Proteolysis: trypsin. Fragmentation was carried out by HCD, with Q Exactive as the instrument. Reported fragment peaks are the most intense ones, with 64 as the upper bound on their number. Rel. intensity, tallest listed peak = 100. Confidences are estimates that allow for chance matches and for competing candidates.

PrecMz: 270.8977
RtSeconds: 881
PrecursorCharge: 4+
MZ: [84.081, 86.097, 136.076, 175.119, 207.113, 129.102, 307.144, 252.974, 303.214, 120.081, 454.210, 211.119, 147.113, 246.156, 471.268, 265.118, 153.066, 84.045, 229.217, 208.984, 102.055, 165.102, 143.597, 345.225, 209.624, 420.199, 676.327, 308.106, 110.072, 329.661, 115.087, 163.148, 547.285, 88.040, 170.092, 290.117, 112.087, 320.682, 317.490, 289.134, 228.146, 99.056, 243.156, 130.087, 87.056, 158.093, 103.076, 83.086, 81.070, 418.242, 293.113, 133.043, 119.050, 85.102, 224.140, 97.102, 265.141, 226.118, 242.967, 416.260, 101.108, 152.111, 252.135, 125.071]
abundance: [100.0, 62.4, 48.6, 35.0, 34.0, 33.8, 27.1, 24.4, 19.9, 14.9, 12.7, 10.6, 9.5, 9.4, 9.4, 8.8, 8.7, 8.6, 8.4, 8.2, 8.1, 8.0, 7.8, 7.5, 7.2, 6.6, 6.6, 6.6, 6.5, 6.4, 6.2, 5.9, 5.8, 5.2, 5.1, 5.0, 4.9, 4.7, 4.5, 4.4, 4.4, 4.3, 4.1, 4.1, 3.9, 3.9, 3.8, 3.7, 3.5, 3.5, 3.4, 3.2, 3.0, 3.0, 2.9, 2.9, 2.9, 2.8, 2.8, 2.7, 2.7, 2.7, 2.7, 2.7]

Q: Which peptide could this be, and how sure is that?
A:
#1 IKYEEDKR, high

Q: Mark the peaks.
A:
- Imm-K-17, 84.081
- Imm-L/I, 86.097
- Imm-Y, 136.076
- y1, 175.119
- y2, 303.214
- Imm-E-18, 84.045
- Imm-E, 102.055
- y2-17^2, 143.597
- y3^2, 209.624
- y6^2, 420.199
- y5, 676.327
- y5-18^2, 329.661
- y4, 547.285
- Imm-D, 88.040
- Imm-R-17, 112.087
- y1-17, 158.093
- y3, 418.242
- y4-18^2, 265.141
- Imm-K, 101.108
- y2^2, 152.111

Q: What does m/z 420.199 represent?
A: The peak at m/z 420.199 is y6^2: the last 6 residues (YEEDKR), charge 2+.